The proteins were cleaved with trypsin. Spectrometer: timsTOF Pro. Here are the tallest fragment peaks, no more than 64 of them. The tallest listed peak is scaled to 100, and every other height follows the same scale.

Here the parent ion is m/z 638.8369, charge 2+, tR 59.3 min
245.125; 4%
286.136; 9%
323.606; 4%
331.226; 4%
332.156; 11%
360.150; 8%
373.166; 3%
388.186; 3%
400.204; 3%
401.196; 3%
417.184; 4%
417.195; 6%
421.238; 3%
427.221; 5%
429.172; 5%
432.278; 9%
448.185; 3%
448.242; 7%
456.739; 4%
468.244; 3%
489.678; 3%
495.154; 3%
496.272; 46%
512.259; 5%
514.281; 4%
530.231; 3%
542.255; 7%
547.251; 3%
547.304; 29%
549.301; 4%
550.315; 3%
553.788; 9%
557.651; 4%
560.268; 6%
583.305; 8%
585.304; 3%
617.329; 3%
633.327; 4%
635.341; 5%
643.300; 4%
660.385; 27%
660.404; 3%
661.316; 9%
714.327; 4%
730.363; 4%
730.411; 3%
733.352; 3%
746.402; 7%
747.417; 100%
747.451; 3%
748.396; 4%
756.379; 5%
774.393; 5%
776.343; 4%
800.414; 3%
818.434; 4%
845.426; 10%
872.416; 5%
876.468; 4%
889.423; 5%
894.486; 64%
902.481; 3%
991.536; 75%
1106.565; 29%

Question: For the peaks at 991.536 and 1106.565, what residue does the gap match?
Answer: Gap: 115.029 | Match: aspartate (D) | Residue mass: 115.027

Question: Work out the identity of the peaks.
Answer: 432.278 [y4], 547.304 [y5], 660.385 [y6], 747.417 [y7], 894.486 [y8], 991.536 [y9], 496.272 [y9++], 1106.565 [y10], 553.788 [y10++], 286.136 [b3], 730.363 [b7], 876.468 [y8-H2O], 245.125 [internal-PF], 332.156 [internal-PFS], 360.150 [internal-DPF], 401.196 [internal-DTLA], 417.195 [internal-SLDT], 560.268 [internal-PFSLD], 661.316 [internal-PFSLDT]

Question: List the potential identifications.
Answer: GIDPFSLDTLAK
How sure: 99%